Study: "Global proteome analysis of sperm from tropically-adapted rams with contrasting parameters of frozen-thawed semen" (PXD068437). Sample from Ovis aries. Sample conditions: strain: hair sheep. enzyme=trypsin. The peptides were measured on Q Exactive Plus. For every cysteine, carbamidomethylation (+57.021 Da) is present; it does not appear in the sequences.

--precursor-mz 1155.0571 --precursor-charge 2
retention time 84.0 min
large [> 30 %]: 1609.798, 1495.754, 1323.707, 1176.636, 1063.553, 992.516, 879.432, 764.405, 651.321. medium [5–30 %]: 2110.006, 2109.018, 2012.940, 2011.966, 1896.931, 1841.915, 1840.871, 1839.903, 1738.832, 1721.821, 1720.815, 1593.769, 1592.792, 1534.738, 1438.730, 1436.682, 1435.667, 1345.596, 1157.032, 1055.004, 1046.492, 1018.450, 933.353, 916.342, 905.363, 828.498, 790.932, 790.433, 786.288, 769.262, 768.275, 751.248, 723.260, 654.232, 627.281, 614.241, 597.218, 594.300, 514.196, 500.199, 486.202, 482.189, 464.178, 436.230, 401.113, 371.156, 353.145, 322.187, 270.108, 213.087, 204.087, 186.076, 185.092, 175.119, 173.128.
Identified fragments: 173.128 (a2) | 175.119 (y1) | 185.092 (int PD-CO) | 213.087 (int PD) | 270.108 (int PDG) | 322.187 (y2) | 371.156 (int PDGT) | 436.230 (y3) | 500.199 (int PDGTE) | 594.300 (y5) | 614.241 (int PDGTEN) | 651.321 (y6) | 764.405 (y7) | 879.432 (y8) | 992.516 (y9) | 1046.492 (y20-NH3++) | 1055.004 (y20++) | 1063.553 (y10) | 1176.636 (y11) | 1323.707 (y12) | 1438.730 (y13) | 1495.754 (y14) | 1609.798 (y15) | 1720.815 (y16-H2O) | 1721.821 (y16-NH3) | 1738.832 (y16) | 1839.903 (y17)
ID: SIPDGTENGDFLALDLGGTNFR
Match probability: 0.99
Not ruled out: none close
Molecular formula: C100H153N27O36 | Calculated monoisotopic mass: 2308.0972 Da | Precursor mass error: +1.1 ppm | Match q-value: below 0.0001 | Observed mass: 2308.100 Da | Order not shown by the fragments: S1-I2, P3-G5, G18-T19